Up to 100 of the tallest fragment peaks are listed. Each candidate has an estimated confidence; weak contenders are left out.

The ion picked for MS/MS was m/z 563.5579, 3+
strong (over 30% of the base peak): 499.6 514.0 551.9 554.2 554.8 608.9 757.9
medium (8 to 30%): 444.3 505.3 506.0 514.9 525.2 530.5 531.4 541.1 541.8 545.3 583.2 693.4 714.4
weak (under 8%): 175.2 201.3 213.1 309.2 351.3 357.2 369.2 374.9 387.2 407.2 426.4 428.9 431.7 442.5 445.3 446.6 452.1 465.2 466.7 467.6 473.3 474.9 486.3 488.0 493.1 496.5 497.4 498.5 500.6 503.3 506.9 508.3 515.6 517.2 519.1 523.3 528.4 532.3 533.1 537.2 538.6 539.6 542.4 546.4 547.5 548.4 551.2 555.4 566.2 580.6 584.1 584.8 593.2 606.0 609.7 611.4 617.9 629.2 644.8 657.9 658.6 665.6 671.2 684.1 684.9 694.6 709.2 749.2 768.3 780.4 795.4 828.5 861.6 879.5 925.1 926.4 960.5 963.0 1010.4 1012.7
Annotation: {"y9++": 629.2, "y10++ +G": 657.9, "y11++ +L": 714.4, "y12+++ +S": 506.0, "b12++": 693.4, "y10-H3PO4++": 608.9, "y12++ or b13++": 757.9}
Sequences that fit:
  SSSLGS[Phospho]T[Phospho]PHEELER (99%)
PTMs: phosphorylation on S6 and phosphorylation on T7
Precursor mass error: +1.6 ppm
Intensity explained: 17%
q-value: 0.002
Precursor neutral mass: 1687.652 Da
Residues the ladder does not order: S6-L12, E13-R14

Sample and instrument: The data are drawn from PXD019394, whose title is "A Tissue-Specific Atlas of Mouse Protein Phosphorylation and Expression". Biological source: Mus musculus. The digest was prepared with trypsin. Run on LTQ Orbitrap, fragmented with CID. Fragment tolerance: 0.5 m/z.